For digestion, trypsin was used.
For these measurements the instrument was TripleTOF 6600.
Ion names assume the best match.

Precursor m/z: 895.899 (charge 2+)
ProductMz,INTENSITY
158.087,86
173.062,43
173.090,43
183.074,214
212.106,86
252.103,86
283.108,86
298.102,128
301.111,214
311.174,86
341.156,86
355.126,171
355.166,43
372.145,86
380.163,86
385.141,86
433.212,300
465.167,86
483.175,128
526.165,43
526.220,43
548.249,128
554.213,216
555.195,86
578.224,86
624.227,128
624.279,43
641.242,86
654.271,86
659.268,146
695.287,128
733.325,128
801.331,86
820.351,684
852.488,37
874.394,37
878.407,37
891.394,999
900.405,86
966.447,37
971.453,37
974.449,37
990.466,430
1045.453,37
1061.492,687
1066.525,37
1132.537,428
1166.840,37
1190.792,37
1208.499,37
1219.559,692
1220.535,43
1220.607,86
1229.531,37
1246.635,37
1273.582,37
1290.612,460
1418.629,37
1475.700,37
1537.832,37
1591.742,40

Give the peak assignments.
173.09 -> a2, 183.07 -> b2-H2O, 298.10 -> b3-H2O, 355.13 -> b4-H2O, 433.21 -> y4, 483.18 -> b5-H2O, 548.25 -> y5, 554.21 -> b6-H2O, 555.20 -> b6-NH3, 641.24 -> b7-H2O, 659.27 -> b7, 733.33 -> y7, 801.33 -> b9, 820.35 -> y8, 891.39 -> y9, 900.41 -> b10, 971.45 -> b11, 990.47 -> y10, 1061.49 -> y11, 1132.54 -> y12, 1219.56 -> y13, 1273.58 -> y14-NH3, 1290.61 -> y14, 1475.70 -> y16

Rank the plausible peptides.
EADGQASAAVASGQDNSGR (confidence 99%)